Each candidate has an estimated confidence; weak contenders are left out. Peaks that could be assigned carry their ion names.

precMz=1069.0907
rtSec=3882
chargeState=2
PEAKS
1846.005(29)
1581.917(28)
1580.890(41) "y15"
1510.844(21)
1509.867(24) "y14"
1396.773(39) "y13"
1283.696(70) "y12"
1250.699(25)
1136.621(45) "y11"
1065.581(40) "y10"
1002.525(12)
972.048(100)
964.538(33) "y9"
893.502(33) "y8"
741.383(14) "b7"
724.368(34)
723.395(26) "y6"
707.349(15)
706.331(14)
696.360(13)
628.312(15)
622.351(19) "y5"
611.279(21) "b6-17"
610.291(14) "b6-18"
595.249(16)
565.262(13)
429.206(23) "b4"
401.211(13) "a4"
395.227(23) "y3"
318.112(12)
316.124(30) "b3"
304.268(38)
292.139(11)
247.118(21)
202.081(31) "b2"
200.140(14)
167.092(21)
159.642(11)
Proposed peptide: SNNLQALLFATAGLTNLFTK (confident, 99%)
Modified residues: none
Elemental formula: C97H157N25O29
Calculated mass: 2136.1579 Da
Mass error: +4.2 ppm
Share of listed intensity explained: 54%
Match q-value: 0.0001
Protein match: Importin-beta N-terminal domain-containing protein (TGGT1_222380, A0A125YMQ8)
Location: 54-73
Order taken from the database: S1-N2, G13-L14, N16-L17, F18-K20

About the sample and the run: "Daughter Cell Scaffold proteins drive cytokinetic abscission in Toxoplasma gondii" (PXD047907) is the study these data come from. Species sampled: Toxoplasma gondii GT1. The sample: material: tachyzoites. Digestion protease: trypsin. Recorded on Q Exactive.